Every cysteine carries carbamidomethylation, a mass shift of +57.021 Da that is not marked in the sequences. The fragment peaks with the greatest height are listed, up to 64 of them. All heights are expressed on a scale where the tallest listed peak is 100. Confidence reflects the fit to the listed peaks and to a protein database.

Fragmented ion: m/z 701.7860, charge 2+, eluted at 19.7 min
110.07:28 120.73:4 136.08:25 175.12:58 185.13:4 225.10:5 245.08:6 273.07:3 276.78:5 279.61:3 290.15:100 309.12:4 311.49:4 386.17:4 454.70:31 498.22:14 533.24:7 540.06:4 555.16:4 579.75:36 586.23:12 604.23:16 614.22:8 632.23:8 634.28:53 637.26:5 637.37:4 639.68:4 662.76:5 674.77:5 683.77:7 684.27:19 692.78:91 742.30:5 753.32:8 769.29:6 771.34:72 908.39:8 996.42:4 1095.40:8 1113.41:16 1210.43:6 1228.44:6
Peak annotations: y(1) +R at 175.12 | y(2) +D at 290.15 | y(4) +QD at 533.24 | y(5) +T at 634.28 | y(6) +H at 771.34 | y(6)(2+) at 386.17 | y(7) +H at 908.39 | y(7)(2+) at 454.70 | y(8)(2+) +S at 498.22 | y(9)(2+) +Y at 579.75 | y(10)(2+) +N[+0.9840] at 637.26 | b(2) +EN[+0.9840] at 245.08 | b(5) +YSH at 632.23 | b(6) +H at 769.29 | b(9) +TQD at 1113.41 | b(10) +D at 1228.44 | y(6)-H2O at 753.32 | b(5)-H2O at 614.22 | b(9)-H2O at 1095.40 | b(10)-H2O at 1210.43 | a(5) at 604.23 | precursor-H2O(2+) at 692.78 | internal-SH at 225.10 | Imm-H at 110.07 | Imm-Y at 136.08
Best hit: EN[+0.9840]YSHHTQDDR [99%]
PTMs: deamidation on N2 | Elemental formula: C56H79N19O24 | Monoisotopic mass: 1401.5545 Da | Backbone bonds with an ion: 9 of 10 | Taxon: Homo sapiens | Precursor neutral mass: 1401.557 Da

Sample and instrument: The material is from Homo sapiens. Experimental condition: material: formalin-fixed paraffin-embedded tumor tissue; clinical group: diffuse large B-cell lymphoma; mixed: patient tumor and super-SILAC cell line standard; extract: tryptic peptides, strong anion exchange fractionation. The proteins underwent trypsin digestion. Fragment ions were generated by HCD.